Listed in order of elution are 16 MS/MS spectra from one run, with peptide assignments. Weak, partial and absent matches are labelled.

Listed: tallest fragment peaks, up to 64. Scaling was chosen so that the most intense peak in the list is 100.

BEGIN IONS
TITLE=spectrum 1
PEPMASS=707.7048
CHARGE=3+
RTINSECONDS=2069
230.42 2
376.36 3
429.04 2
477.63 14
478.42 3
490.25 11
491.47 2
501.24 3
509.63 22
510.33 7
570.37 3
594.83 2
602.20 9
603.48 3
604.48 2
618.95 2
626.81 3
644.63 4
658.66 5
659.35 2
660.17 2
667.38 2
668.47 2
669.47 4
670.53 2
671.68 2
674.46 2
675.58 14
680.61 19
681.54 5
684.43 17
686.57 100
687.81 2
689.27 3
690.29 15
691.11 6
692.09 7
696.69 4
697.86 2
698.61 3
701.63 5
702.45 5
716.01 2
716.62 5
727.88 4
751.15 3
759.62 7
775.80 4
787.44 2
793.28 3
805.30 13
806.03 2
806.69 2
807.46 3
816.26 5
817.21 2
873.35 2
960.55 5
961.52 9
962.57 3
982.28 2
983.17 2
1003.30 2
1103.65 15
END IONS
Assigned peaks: y2 +NK[TMT6plex] = 490.25 | y4 +SI = 690.29 | y5 +N[Deamidated] = 805.30 | y8 +ANL = 1103.65 | b2 +[TMT6plex]-RD = 501.24 | b7^2 = 509.63 | b9^2 +AN = 602.20 | b10^2 +L = 658.66 | b14^2 = 873.35 | y4 isotope = 691.11
Best candidate: [TMT6plex]-RDAM[Oxidation]PSDANLN[Deamidated]SINK[TMT6plex] [fair]; else [TMT6plex]-RDAM[Oxidation]PSDANLNSIN[Deamidated]K[TMT6plex] [speculative]
Measured neutral mass: 2120.093 Da

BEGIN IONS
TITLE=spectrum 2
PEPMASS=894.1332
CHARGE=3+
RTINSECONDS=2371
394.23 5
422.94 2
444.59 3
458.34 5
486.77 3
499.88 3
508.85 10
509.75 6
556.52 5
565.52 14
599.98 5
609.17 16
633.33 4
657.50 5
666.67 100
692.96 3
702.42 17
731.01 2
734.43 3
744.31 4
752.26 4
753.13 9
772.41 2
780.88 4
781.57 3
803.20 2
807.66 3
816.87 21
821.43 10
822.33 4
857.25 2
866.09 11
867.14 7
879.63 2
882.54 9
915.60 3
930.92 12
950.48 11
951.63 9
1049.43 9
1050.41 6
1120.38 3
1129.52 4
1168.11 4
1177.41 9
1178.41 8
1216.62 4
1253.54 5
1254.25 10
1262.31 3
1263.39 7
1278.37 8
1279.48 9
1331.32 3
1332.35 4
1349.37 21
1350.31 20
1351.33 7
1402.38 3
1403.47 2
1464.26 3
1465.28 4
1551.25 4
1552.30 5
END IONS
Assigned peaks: y6 = 633.33 | y7 +T = 734.43 | y8 +S = 821.43 | y9 +E = 950.48 | y10 +V = 1049.43 | y11 +A = 1120.38 | y12 +G = 1177.41 | y13 +T = 1278.37 | y14 +A = 1349.37 | b3^2 +[TMT6plex]-K[TMT6plex]AE = 394.23 | b4^2 +G = 422.94 | b5 +A = 915.60 | b5^2 = 458.34 | b6^2 +T = 508.85 | b7 +L = 1129.52 | b7^2 = 565.52 | b8 +S = 1216.62 | b8^2 = 609.17 | b11^2 +N[Deamidated]AT = 752.26 | b12^2 +G = 780.88 | b13^2 +A = 816.87 | b14^2 +V = 866.09 | b15^2 +E = 930.92 | b22^2 = 1253.54 | y8-H2O = 803.20 | y8 isotope = 822.33 | y10 isotope = 1050.41 | y12 isotope = 1178.41 | y14 isotope = 1350.31
Best candidate: [TMT6plex]-K[TMT6plex]AEGATLSN[Deamidated]ATGAVESTSQAGDR [firm]
Theoretical neutral mass: 2679.3717 Da
Precursor error: +2.3 ppm
Bond coverage: 16 of 22
Protein: Protein kinase C and casein kinase substrate in neurons protein 1 (Pacsin1, Q61644)
Measured neutral mass: 2679.378 Da
Order not fixed by the main ion series: K1-E3, S18-D22

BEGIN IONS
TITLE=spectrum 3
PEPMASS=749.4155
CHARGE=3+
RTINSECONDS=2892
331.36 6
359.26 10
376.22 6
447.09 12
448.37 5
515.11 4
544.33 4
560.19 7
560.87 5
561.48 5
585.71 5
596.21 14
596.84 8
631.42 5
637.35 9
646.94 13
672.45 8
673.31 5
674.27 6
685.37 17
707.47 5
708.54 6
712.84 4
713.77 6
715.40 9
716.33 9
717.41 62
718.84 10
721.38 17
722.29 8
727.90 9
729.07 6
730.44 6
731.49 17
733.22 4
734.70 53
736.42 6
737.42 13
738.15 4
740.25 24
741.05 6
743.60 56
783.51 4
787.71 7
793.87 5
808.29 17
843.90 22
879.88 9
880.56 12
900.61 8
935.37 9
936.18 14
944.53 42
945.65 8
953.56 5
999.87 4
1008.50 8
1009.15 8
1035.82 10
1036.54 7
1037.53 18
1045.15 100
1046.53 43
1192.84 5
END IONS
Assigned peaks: y3 +EAR[Deamidated] = 376.22 | y4 +A = 447.09 | y6 +AL = 631.42 | b15^2 = 900.61 | b16^2 +A = 936.18 | y3-NH3 = 359.26
Best candidate: [TMT6plex]-VLTVTAVQENLMSALAEAR[Deamidated] [speculative]
Measured neutral mass: 2245.225 Da

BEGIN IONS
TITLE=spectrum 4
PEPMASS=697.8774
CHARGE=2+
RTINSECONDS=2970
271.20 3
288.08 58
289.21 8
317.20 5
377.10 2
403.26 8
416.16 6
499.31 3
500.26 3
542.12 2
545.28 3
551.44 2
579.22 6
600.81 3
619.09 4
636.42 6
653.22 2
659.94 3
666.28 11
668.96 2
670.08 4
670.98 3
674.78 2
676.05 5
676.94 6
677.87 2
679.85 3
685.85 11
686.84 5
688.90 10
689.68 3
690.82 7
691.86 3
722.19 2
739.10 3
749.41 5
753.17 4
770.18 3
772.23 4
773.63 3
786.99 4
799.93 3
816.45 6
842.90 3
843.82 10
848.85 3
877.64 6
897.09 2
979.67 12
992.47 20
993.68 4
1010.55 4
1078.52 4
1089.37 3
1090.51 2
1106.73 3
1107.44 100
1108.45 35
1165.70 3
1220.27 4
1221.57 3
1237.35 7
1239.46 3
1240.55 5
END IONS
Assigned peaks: y2 +IR = 288.08 | y3 +D = 403.26 | y7 = 816.45 | y8 +Y = 979.67 | y9 +V = 1078.52 | b1 +[TMT6plex]-S = 317.20 | b2 +V = 416.16 | b3 +Y = 579.22 | b4 +G = 636.42 | b5 +L = 749.41 | b6 +Q = 877.64 | b7 +N[Deamidated] = 992.47 | b8 +D = 1107.44 | y2-NH3 = 271.20 | y4-H2O = 500.26 | a3 = 551.44 | precursor-H2O^2 = 688.90 | b8 isotope = 1108.45
Best candidate: [TMT6plex]-SVYGLQN[Deamidated]DIR [good]; else [TMT6plex]-SVYGLQ[Deamidated]NDIR [speculative]
Theoretical neutral mass: 1393.7404 Da
Precursor error: -0.1 ppm
Bond coverage: 8 of 9
Measured neutral mass: 1393.740 Da
Order not fixed by the main ion series: I9-R10

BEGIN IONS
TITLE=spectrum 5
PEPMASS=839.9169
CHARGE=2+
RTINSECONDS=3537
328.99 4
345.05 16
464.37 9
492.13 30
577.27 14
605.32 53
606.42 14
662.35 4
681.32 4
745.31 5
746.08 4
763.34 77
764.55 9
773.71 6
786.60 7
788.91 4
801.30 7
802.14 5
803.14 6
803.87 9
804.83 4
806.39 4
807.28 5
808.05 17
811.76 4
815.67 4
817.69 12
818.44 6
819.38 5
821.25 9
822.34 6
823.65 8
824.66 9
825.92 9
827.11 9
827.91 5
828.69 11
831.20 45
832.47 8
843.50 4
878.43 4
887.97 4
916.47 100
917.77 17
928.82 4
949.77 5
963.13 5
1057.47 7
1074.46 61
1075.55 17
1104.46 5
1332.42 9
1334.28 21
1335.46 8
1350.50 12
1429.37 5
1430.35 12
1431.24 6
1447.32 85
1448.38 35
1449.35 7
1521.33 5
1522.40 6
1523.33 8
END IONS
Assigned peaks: y6 = 662.35 | y7 +T = 763.34 | y8 +D = 878.43 | y10 +PV = 1074.46 | y12 +FL = 1334.28 | b1 +[TMT6plex]-D = 345.05 | b2 +F = 492.13 | b3 +L = 605.32 | b5 +PV = 801.30 | b6 +D = 916.47 | b8 +TS = 1104.46 | b10 +NN = 1332.42 | b11 +N[Deamidated] = 1447.32 | y3-H2O = 328.99 | y7-H2O = 745.31 | y10-NH3 = 1057.47 | b11-NH3 = 1430.35 | a2 = 464.37 | a3 = 577.27 | precursor-H2O^2 = 831.20 | b3 isotope = 606.42 | y10 isotope = 1075.55 | y12 isotope = 1335.46 | b11-NH3 isotope = 1431.24 | b11 isotope = 1448.38
Best candidate: [TMT6plex]-DFLPVDTSNNN[Deamidated]GR [good]
Theoretical neutral mass: 1677.8161 Da
Precursor error: +1.9 ppm
Bond coverage: 9 of 12
Measured neutral mass: 1677.819 Da
Order not fixed by the main ion series: P4-V5, G12-R13

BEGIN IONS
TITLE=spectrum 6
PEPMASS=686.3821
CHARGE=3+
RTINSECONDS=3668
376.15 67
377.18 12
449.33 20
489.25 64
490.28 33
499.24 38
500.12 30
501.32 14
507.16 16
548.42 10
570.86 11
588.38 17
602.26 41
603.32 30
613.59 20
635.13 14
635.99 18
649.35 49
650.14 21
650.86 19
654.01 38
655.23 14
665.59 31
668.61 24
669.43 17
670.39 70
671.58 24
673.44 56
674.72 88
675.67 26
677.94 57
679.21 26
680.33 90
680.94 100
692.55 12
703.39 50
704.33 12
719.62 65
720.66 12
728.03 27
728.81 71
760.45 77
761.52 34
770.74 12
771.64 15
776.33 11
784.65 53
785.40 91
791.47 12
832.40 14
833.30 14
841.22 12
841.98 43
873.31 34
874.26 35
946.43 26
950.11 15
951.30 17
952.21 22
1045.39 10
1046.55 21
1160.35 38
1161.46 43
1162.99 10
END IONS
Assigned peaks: y1 +K[TMT6plex] = 376.15 | y2 +L = 489.25 | y3 +L = 602.26 | y4 +A = 673.44 | y5 +S = 760.45 | y6^2 +H = 449.33 | y7^2 +D = 507.16 | y9^2 +NV = 613.59 | y10^2 +E = 677.94 | b4 = 588.38 | b5 +N[Deamidated] = 703.39 | b6 +E = 832.40 | b7 +N = 946.43 | b8 +V = 1045.39 | b9 +D = 1160.35 | b10^2 +H = 649.35 | b12^2 +SA = 728.81 | b13^2 +L = 784.65 | b14^2 +L = 841.22 | precursor-H2O^3 = 680.33 | y1 isotope = 377.18 | b5 isotope = 704.33 | y5 isotope = 761.52
Best candidate: [TMT6plex]-ASSLN[Deamidated]ENVDHSALLK[TMT6plex] [firm]
Theoretical neutral mass: 2056.1206 Da
Precursor error: +1.9 ppm
Bond coverage: 11 of 14
Measured neutral mass: 2056.124 Da
Order not fixed by the main ion series: A1-L4

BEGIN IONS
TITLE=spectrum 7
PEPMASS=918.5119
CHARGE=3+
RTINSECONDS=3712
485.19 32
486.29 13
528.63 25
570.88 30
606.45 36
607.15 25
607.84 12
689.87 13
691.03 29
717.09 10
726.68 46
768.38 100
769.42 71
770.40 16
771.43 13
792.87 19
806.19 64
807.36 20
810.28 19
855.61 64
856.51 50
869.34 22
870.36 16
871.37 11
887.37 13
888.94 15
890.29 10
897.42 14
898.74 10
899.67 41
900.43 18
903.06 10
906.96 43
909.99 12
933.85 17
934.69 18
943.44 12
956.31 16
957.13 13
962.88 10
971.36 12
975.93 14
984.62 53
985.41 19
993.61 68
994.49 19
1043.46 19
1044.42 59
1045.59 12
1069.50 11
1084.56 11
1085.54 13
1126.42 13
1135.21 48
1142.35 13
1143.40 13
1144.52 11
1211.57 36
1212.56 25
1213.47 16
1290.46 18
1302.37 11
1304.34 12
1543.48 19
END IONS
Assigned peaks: y5 = 485.19 | y8 +PSV = 768.38 | y9 +T = 869.34 | y10 +S = 956.31 | y11 +S = 1043.46 | b6 = 1084.56 | b10^2 = 691.03 | b11^2 +A = 726.68 | b13^2 +C[Carbamidomethyl]V = 855.61 | b14^2 +S = 899.67 | b16^2 +ST = 993.61 | b18^2 +PS = 1085.54 | b19^2 +V = 1135.21 | b23^2 = 1290.46 | b4-NH3 = 897.42 | b16-H2O^2 = 984.62 | b15^2 or a5 = 943.44
Best candidate: [TMT6plex]-Q[Deamidated]K[TMT6plex]PTGIGAPAAC[Carbamidomethyl]VSSTPSVPAAAR [fair]; else [TMT6plex]-QK[TMT6plex]PTGIGAPAAC[Carbamidomethyl]VSSTPSVPAAAR picked at isotope +1 [speculative]
Protein: Symplekin (Sympk, Q80X82)
Measured neutral mass: 2752.514 Da

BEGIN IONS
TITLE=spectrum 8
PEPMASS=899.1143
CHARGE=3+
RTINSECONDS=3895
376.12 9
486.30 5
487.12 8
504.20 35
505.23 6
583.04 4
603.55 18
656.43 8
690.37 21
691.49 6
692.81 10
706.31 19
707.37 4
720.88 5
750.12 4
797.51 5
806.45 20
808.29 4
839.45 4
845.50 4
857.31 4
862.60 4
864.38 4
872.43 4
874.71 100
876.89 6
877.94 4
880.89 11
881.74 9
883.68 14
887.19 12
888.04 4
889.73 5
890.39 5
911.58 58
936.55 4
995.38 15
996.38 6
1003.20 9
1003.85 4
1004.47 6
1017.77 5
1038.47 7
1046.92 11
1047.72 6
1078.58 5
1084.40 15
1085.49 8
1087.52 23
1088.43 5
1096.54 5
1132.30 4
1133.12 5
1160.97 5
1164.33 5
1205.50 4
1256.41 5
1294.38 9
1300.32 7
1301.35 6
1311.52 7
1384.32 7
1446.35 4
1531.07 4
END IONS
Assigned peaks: y1 +K[TMT6plex] = 376.12 | y2 +Q = 504.20 | y3 +V = 603.55 | y4 +S = 690.37 | y7 +EGQ = 1004.47 | y8 +C[Carbamidomethyl] = 1164.33 | y9 +F = 1311.52 | y9^2 = 656.43 | y13^2 = 806.45 | y15^2 +PL = 911.58 | y17^2 +PA = 995.38 | b4 = 706.31 | b8 = 1084.40 | b10 +N[Deamidated]G = 1256.41 | b12^2 +GA = 692.81 | b17^2 = 1003.20 | b18^2 +S = 1046.92 | b19^2 +V = 1096.54 | y9-NH3 = 1294.38 | b19-H2O^2 = 1087.52 | y2 isotope = 505.23 | y4 isotope = 691.49 | b4 isotope = 707.37 | b8 isotope = 1085.49
Best candidate: [TMT6plex]-TC[Carbamidomethyl]TNPAPLN[Deamidated]GGAFC[Carbamidomethyl]EGQSVQK[TMT6plex] [good]
Theoretical neutral mass: 2694.3147 Da
Precursor error: +2.4 ppm
Bond coverage: 11 of 20
Measured neutral mass: 2694.321 Da
Order not fixed by the main ion series: T1-N4, P5-A6, P7-L8, N9-G10, G11-A12, E15-Q17

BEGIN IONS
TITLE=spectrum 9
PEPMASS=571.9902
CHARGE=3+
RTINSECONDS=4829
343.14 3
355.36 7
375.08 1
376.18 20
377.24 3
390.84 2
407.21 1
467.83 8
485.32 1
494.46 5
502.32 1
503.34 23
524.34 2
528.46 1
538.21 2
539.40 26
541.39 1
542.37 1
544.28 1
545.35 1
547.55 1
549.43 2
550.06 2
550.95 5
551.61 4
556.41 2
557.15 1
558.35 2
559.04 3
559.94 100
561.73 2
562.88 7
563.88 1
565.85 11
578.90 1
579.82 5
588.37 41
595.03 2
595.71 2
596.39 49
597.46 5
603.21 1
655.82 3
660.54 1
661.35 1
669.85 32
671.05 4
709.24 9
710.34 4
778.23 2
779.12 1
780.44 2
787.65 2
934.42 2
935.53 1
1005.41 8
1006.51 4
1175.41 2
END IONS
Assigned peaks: y1 +K[TMT6plex] = 376.18 | y2 +Y = 539.40 | y3 +G = 596.39 | y4 +L = 709.24 | y4^2 = 355.36 | b1 +[TMT6plex]-L = 343.14 | b6^2 = 467.83 | b7 +A = 1005.41 | b7^2 = 503.34 | b8^2 +L = 559.94 | b9^2 +G = 588.37 | b10^2 +Y = 669.85 | b8-H2O^2 = 550.95 | precursor-H2O^3 = 565.85 | y1 isotope = 377.24 | y3 isotope = 597.46 | y4 isotope = 710.34 | b7 isotope = 1006.51
Best candidate: [TMT6plex]-LSQNN[Deamidated]FALGYK[TMT6plex] [tentative]; else [TMT6plex]-LSQN[Deamidated]NFALGYK[TMT6plex] [tentative]; else [TMT6plex]-LSQ[Deamidated]NNFALGYK[TMT6plex] [speculative]
Measured neutral mass: 1712.949 Da

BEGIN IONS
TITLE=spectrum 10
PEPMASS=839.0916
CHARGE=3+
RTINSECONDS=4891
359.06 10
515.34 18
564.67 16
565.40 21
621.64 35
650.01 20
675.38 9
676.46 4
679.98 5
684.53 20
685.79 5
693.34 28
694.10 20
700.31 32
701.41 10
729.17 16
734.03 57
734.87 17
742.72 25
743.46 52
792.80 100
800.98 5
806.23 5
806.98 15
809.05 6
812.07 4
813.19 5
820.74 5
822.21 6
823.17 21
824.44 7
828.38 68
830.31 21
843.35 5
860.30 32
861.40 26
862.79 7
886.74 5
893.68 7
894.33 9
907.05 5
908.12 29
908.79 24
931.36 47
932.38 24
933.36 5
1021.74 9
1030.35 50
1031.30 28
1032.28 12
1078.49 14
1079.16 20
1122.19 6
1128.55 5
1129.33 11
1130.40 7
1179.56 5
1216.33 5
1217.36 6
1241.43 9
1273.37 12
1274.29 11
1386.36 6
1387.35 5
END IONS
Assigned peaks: y3 +SPR = 359.06 | y6 +PED = 700.31 | y7 +C[Carbamidomethyl] = 860.30 | y8 +A = 931.36 | y9 +V = 1030.35 | y10 +V = 1129.33 | y10^2 = 565.40 | y11 +S = 1216.33 | y12 +G = 1273.37 | y14^2 +VI = 743.46 | b6^2 = 515.34 | b7 +V = 1128.55 | b8 +I = 1241.43 | b8^2 = 621.64 | b9^2 +G = 650.01 | b10^2 +S = 693.34 | b11^2 +V = 742.72 | b12^2 +V = 792.80 | b13^2 +A = 828.38 | b14^2 +C[Carbamidomethyl] = 908.12 | b17^2 +PED = 1078.49 | b18^2 +S = 1122.19 | b10-H2O^2 = 684.53 | b11-H2O^2 = 734.03 | y6 isotope = 701.41 | y8 isotope = 932.38 | y9 isotope = 1031.30 | y10 isotope = 1130.40 | y12 isotope = 1274.29
Best candidate: [TMT6plex]-RQEEAWVIGSVVAC[Carbamidomethyl]PEDSPR picked at isotope +1 [good]
Theoretical neutral mass: 2513.2536 Da
Bond coverage: 11 of 19
Protein: Trifunctional purine biosynthetic protein adenosine-3 (Gart, Q64737)
Measured neutral mass: 2514.253 Da (M+1 peak)
Order not fixed by the main ion series: R1-W6, P15-D17, P19-R20

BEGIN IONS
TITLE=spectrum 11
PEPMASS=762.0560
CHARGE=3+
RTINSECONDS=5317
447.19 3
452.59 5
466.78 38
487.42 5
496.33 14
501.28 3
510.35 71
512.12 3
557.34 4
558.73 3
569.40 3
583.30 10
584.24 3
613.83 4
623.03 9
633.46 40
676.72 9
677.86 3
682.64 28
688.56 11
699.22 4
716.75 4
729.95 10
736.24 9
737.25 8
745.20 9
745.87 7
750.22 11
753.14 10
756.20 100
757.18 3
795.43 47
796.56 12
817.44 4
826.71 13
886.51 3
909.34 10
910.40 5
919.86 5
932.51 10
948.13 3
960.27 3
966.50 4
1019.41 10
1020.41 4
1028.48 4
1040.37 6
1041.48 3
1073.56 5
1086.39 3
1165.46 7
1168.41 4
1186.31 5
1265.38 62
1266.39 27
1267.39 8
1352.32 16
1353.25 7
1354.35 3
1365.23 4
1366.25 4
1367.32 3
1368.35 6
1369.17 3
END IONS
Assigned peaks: y4 = 447.19 | y7 +FEW = 909.34 | y8 +M = 1040.37 | y10 +GA = 1168.41 | y11 +P = 1265.38 | y12 +S = 1352.32 | y12^2 = 676.72 | b4 = 512.12 | b5 +A = 583.30 | b7 +VL = 795.43 | b8 +H = 932.51 | b8^2 = 466.78 | b9 +S = 1019.41 | b9^2 = 510.35 | b10^2 +P = 558.73 | b12^2 +GA = 623.03 | b13^2 +M = 688.56 | b15^2 +FE = 826.71 | b17^2 +WG = 948.13 | y13-H2O^2 = 736.24 | b14-H2O^2 = 753.14 | y11^2 or y5 = 633.46 | y13^2 or y6-NH3 = 745.20 | precursor-H2O^3 = 756.20 | b5 isotope = 584.24 | b7 isotope = 796.56 | y7 isotope = 910.40 | b9 isotope = 1020.41 | y8 isotope = 1041.48 | y11 isotope = 1266.39 | y12 isotope = 1353.25
Best candidate: [TMT6plex]-PAGGAVLHSPGAMFEWGSQR [firm]
Theoretical neutral mass: 2283.1422 Da
Precursor error: +1.8 ppm
Bond coverage: 11 of 19
Measured neutral mass: 2283.146 Da
Order not fixed by the main ion series: P1-G4, V6-L7, G11-A12, F14-E15, S18-R20

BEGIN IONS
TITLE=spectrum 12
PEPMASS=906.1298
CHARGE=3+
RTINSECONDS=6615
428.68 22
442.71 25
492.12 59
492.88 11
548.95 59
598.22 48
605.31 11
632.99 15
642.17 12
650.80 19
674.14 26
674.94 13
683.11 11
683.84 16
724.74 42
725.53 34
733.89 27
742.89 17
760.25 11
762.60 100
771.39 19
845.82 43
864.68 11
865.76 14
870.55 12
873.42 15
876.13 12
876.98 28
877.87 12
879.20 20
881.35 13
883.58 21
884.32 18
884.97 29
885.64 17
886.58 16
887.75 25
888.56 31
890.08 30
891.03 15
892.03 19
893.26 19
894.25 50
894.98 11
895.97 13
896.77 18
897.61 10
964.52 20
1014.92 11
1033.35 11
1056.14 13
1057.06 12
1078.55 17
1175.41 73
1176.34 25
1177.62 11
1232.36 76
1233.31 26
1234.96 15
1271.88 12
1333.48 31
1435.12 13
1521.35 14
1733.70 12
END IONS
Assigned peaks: y5 = 605.31 | y8 +PFN[Deamidated] = 964.52 | y10 +PN = 1175.41 | y11 +G = 1232.36 | y12 +T = 1333.48 | y16 = 1733.70 | b5 = 884.32 | b5^2 = 442.71 | b6^2 +V = 492.12 | b7^2 +I = 548.95 | b8^2 +V = 598.22 | b11^2 +STT = 742.89 | b12^2 +G = 771.39 | b14^2 +PN = 876.98 | b21^2 = 1271.88 | b8-H2O = 1177.62 | b11-H2O^2 = 733.89 | y9 or b7-H2O = 1078.55 | y10 isotope = 1176.34 | y11 isotope = 1233.31
Best candidate: [TMT6plex]-EYQPHVIVSTTGPNPFN[Deamidated]TLTDR [good]
Theoretical neutral mass: 2715.3707 Da
Precursor error: -1.2 ppm
Bond coverage: 10 of 21
Protein: Alpha-adducin (Add1, Q9QYC0)
Measured neutral mass: 2715.368 Da
Order not fixed by the main ion series: E1-H5, S9-T10, P13-N14, P15-N17, T18-D21

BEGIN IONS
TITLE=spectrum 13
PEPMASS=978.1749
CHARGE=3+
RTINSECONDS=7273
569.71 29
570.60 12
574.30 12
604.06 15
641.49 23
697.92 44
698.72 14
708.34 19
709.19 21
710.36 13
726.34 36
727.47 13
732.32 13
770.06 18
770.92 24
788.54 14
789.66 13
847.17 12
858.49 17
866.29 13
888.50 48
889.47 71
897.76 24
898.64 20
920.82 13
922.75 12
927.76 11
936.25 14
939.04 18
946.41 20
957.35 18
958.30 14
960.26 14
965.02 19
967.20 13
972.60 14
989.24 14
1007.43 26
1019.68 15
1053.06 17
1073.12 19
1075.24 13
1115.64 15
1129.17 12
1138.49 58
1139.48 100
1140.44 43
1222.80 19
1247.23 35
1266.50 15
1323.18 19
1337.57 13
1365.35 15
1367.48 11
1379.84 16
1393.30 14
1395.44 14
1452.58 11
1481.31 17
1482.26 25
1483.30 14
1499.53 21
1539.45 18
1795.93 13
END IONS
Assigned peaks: none made
Best candidate: none found
Measured neutral mass: 2931.503 Da

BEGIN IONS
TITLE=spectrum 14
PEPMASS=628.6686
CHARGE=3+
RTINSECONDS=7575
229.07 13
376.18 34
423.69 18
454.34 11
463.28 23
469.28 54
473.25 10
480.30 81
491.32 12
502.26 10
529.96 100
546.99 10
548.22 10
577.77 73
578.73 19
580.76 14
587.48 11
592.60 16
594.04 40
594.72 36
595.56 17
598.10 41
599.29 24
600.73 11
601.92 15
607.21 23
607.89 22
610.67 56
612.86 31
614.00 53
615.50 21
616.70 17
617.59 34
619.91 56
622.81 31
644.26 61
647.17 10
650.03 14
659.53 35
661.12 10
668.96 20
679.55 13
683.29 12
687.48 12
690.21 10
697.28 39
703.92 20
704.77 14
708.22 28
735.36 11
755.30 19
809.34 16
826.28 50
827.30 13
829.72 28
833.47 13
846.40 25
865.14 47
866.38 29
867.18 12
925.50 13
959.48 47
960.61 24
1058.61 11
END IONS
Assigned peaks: y4 = 469.28 | y5 +E = 598.10 | y6 +V = 697.28 | y7 +E = 826.28 | y8 +V = 925.50 | y8^2 = 463.28 | b5 = 846.40 | b6 +I = 959.48 | b7 +V = 1058.61 | b7^2 = 529.96 | b8^2 +E = 594.04 | b9^2 +V = 644.26 | b12^2 +ENQ = 829.72 | b13^2 +A = 865.14 | precursor-H2O^3 = 622.81 | y7 isotope = 827.30 | b6 isotope = 960.61
Best candidate: [TMT6plex]-LYPWGIVEVENQAH [firm]
Theoretical neutral mass: 1882.9780 Da
Precursor error: +3.1 ppm
Bond coverage: 8 of 13
Measured neutral mass: 1882.984 Da
Order not fixed by the main ion series: L1-G5, N11-Q12

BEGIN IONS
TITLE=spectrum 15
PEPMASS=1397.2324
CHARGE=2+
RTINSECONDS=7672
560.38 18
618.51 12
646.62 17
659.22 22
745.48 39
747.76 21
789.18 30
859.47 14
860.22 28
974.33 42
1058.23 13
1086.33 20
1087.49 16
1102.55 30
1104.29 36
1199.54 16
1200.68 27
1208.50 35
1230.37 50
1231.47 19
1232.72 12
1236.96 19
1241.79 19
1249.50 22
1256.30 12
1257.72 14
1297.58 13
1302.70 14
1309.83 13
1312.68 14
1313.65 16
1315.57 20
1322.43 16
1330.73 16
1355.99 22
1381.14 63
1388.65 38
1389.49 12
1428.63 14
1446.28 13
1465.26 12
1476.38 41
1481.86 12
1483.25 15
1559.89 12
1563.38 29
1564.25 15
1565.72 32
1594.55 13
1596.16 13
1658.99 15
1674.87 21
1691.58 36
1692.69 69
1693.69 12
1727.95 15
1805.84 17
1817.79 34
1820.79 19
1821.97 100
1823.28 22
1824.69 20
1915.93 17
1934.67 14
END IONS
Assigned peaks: y5 = 560.38 | y6 +V = 659.22 | y8 +AE = 859.47 | y11 +LN[Deamidated]I = 1200.68 | y12 +L = 1313.65 | y13 +Y = 1476.38 | y15 +QS = 1691.58 | y16 +E = 1820.79 | b5 = 745.48 | b8 +VEE = 1102.55 | b9 +Q = 1230.37 | b14 = 1821.97 | b15 +I = 1934.67 | b9 isotope = 1231.47
Best candidate: [TMT6plex]-SNSQVVEEQSYLLN[Deamidated]IAEVQAVSR [tentative]; else [TMT6plex]-SNSQVVEEQ[Deamidated]SYLLNIAEVQAVSR [speculative]
Measured neutral mass: 2792.450 Da

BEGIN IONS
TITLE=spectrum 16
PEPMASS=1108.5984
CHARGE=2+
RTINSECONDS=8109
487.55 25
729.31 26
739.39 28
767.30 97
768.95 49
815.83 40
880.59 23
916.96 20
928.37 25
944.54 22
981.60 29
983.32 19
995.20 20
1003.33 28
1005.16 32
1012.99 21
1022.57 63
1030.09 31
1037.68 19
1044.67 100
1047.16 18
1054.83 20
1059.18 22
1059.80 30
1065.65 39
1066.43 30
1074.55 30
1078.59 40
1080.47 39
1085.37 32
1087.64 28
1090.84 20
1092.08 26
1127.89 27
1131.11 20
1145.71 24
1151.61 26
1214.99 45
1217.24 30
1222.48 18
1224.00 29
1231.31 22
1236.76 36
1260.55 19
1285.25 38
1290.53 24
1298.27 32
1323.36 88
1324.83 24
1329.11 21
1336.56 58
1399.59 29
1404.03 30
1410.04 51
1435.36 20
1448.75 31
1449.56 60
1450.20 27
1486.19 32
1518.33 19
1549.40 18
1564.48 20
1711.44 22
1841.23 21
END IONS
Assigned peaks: y6 = 1022.57 | b9 = 1323.36
Best candidate: [TMT6plex]-QAWEANQHELLYQK[TMT6plex] [speculative]; else [TMT6plex]-C[Carbamidomethyl]YVDINALQELYQK[TMT6plex] picked at isotope +1 [speculative]
Measured neutral mass: 2215.182 Da

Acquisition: Species listed for the study: Homo sapiens and Mus musculus. Urea lysis, reduction/alkylation, methanol-chloroform precipitation, LysC/trypsin digestion, TMT10-plex labelling, basic-pH reversed-phase fractionation (12 fractions), nanoLC C18 with SPS-MS3 on an Orbitrap Fusion. Conditions of this sample: material: hippocampus; tmt channels: Ubqln2 knockout and wild type littermates mixed; method: TMT10-plex SPS-MS3, Orbitrap Fusion; fraction: 1. The peptides come from proteins digested with trypsin. Fragmentation mode: CID. Fragments were measured at unit resolution, so match them within 0.5 m/z.